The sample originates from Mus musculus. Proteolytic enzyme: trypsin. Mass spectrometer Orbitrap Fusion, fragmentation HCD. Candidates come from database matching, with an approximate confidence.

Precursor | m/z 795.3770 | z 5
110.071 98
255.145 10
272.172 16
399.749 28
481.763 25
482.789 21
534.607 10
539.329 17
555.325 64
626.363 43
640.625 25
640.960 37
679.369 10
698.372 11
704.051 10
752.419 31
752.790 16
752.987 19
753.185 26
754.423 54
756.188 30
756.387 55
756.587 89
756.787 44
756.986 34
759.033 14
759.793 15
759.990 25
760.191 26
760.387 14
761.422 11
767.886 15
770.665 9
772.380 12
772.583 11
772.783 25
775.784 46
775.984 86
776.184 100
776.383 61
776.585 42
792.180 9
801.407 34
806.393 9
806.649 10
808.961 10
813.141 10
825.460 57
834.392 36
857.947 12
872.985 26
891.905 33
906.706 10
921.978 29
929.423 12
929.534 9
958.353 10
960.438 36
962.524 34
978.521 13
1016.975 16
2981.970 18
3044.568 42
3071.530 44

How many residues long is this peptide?
Number of residues: 31.

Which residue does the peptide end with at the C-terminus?
That is arginine (R).

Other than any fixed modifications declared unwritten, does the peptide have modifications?
Yes, this peptide carries a TMTpro tag on the N-terminus, phosphorylation on S6, phosphorylation on S9, carbamidomethylation on C19 and carbamidomethylation on C20.

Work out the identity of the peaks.
ion	m/z
y(2) +PR	272.17
y(5) +PVS	555.33
y(6) +A	626.36
y(7) +Q	754.42
y(8) +A	825.46
y(9) +H	962.52
y(9)++	481.76
y(15)++	834.39
y(16)++ +D	891.91
y(17)++ +H	960.44
y(17)+++	640.63
y(18)++ +I	1016.98
b(4)++	399.75
y(2)-NH3	255.15
b(6)-H3PO4++	482.79
b(7)-H3PO4++	539.33
b(9)-H3PO4++	679.37
b(11)-H3PO4++	801.41
b(12)-H3PO4++	857.95
b(13)-H3PO4++	921.98
b(14)-H3PO4++	978.52
prec-H3PO4^5	775.78
H immonium	110.07
y(17)+++ isotope	640.96
prec-H3PO4^5 isotope	775.98
prec-H3PO4^5 2nd isotope	776.18
prec-H3PO4^5 3rd isotope	776.38

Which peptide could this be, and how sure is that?
(tmtpro)-LSHRPS(ph)ILS(ph)EDLQIHDGSC(cam)C(cam)LQHAQAPVSPR [fairly confident]; or (tmtpro)-LS(ph)HRPSILS(ph)EDLQIHDGSC(cam)C(cam)LQHAQAPVSPR [doubtful]

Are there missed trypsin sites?
No.

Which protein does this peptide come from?
Protein dispatched homolog 2 (Disp2, Q8CIP5), residues 1131 to 1161.